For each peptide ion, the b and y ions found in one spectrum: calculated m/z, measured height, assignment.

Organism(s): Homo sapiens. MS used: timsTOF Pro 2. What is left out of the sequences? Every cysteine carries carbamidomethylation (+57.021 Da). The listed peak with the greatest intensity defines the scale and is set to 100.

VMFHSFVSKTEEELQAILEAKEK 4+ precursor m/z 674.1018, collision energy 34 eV
> mass=359.211;height=73 = y(6)²⁺
> mass=404.250;height=35 = y(3)
> mass=415.753;height=41 = y(7)²⁺
> mass=475.287;height=28 = y(4)
> mass=515.244;height=48 = b(4)
> mass=515.301;height=41 = y(9)²⁺
> mass=604.330;height=100 = y(5)
> mass=647.318;height=60 = b(11)²⁺
> mass=711.840;height=29 = b(12)²⁺
> mass=717.414;height=37 = y(6)
> mass=749.344;height=20 = b(6)
> mass=765.406;height=50 = y(13)²⁺
> mass=776.361;height=76 = b(13)²⁺
> mass=830.498;height=34 = y(7)
> mass=832.903;height=47 = b(14)²⁺
> mass=848.412;height=15 = b(7)
> mass=901.535;height=12 = y(8)
> mass=932.451;height=52 = b(16)²⁺
> mass=1029.594;height=32 = y(9)
> mass=1090.078;height=66 = y(19)²⁺
> mass=1145.575;height=52 = b(20)²⁺

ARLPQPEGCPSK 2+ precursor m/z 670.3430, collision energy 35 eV
> mass=228.146;height=59 = b(2)
> mass=331.198;height=38 = y(3)
> mass=548.250;height=43 = y(5)
> mass=566.341;height=100 = b(5)
> mass=774.345;height=43 = y(7)
> mass=792.436;height=47 = b(7)
> mass=849.458;height=32 = b(8)
> mass=999.456;height=31 = y(9)
> mass=1009.488;height=56 = b(9)
> mass=1193.573;height=52 = b(11)

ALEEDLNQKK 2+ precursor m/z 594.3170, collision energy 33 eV
> mass=275.208;height=37 = y(2)
> mass=403.266;height=61 = y(3)
> mass=443.214;height=42 = b(4)
> mass=517.309;height=61 = y(4)
> mass=630.393;height=41 = y(5)
> mass=745.420;height=37 = y(6)
> mass=874.463;height=45 = y(7)
> mass=1003.505;height=100 = y(8)

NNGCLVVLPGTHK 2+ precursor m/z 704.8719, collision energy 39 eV
> mass=286.115;height=35 = b(3)
> mass=442.241;height=72 = y(4)
> mass=446.145;height=74 = b(4)
> mass=539.294;height=99 = y(5)
> mass=559.229;height=47 = b(5)
> mass=652.378;height=100 = y(6)
> mass=658.298;height=43 = b(6)
> mass=751.446;height=90 = y(7)
> mass=850.515;height=57 = y(8)
> mass=963.599;height=26 = y(9)
> mass=1123.629;height=21 = y(10)
> mass=1180.651;height=29 = y(11)
> mass=1262.631;height=17 = b(12)

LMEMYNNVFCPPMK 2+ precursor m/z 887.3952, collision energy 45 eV
> mass=375.206;height=73 = y(3)
> mass=472.259;height=40 = y(4)
> mass=632.289;height=54 = y(5)
> mass=779.358;height=44 = y(6)
> mass=878.426;height=100 = y(7)
> mass=992.469;height=73 = y(8)
> mass=1106.512;height=51 = y(9)
> mass=1269.575;height=29 = y(10)
> mass=1302.532;height=39 = b(10)

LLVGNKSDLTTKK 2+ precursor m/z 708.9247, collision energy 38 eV
> mass=275.208;height=86 = y(2)
> mass=497.308;height=83 = b(5)
> mass=590.387;height=93 = y(5)
> mass=705.414;height=63 = y(6)
> mass=792.446;height=69 = y(7)
> mass=827.462;height=100 = b(8)
> mass=920.541;height=61 = y(8)
> mass=940.546;height=80 = b(9)
> mass=1034.584;height=39 = y(9)
> mass=1041.594;height=65 = b(10)
> mass=1091.605;height=21 = y(10)
> mass=1142.642;height=24 = b(11)
> mass=1190.674;height=61 = y(11)
> mass=1270.737;height=21 = b(12)
> mass=1303.758;height=26 = y(12)

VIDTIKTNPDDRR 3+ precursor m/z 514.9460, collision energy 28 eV
> mass=213.160;height=38 = b(2)
> mass=328.187;height=17 = b(3)
> mass=331.220;height=21 = y(2)
> mass=429.234;height=100 = b(4)
> mass=437.212;height=47 = y(7)²⁺
> mass=446.247;height=37 = y(3)
> mass=501.260;height=99 = y(8)²⁺
> mass=557.802;height=42 = y(9)²⁺
> mass=608.326;height=54 = y(10)²⁺
> mass=658.327;height=37 = y(5)
> mass=665.839;height=79 = y(11)²⁺
> mass=722.381;height=42 = y(12)²⁺
> mass=772.370;height=38 = y(6)
> mass=873.417;height=25 = y(7)
> mass=885.504;height=26 = b(8)
> mass=1097.584;height=54 = b(10)

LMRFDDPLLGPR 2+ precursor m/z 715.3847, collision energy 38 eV
> mass=442.277;height=25 = y(4)
> mass=652.414;height=100 = y(6)
> mass=663.328;height=30 = b(5)
> mass=767.441;height=4 = y(7)
> mass=778.355;height=90 = b(6)
> mass=875.408;height=19 = b(7)
> mass=882.468;height=17 = y(8)
> mass=988.492;height=20 = b(8)
> mass=1029.536;height=19 = y(9)
> mass=1158.598;height=28 = b(10)

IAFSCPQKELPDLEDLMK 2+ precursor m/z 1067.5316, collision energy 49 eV
> mass=506.264;height=11 = y(4)
> mass=579.260;height=40 = b(5)
> mass=748.391;height=64 = y(6)
> mass=863.418;height=66 = y(7)
> mass=932.466;height=40 = b(8)
> mass=960.471;height=72 = y(8)
> mass=1061.508;height=47 = b(9)
> mass=1073.555;height=49 = y(9)
> mass=1174.593;height=100 = b(10)
> mass=1330.692;height=85 = y(11)

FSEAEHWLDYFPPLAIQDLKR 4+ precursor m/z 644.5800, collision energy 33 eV
> mass=266.166;height=31 = y(4)²⁺
> mass=435.187;height=38 = b(4)
> mass=527.324;height=88 = y(9)²⁺
> mass=531.325;height=70 = y(4)
> mass=558.243;height=59 = b(9)²⁺
> mass=575.851;height=100 = y(10)²⁺
> mass=639.775;height=50 = b(10)²⁺
> mass=659.383;height=42 = y(5)
> mass=701.289;height=38 = b(6)
> mass=713.309;height=72 = b(11)²⁺
> mass=772.468;height=54 = y(6)
> mass=843.505;height=61 = y(7)
> mass=887.368;height=42 = b(7)
> mass=902.422;height=50 = b(15)²⁺
> mass=956.589;height=67 = y(8)
> mass=1053.641;height=55 = y(9)
> mass=1115.479;height=32 = b(9)
> mass=1150.694;height=32 = y(10)
> mass=1278.543;height=81 = b(10)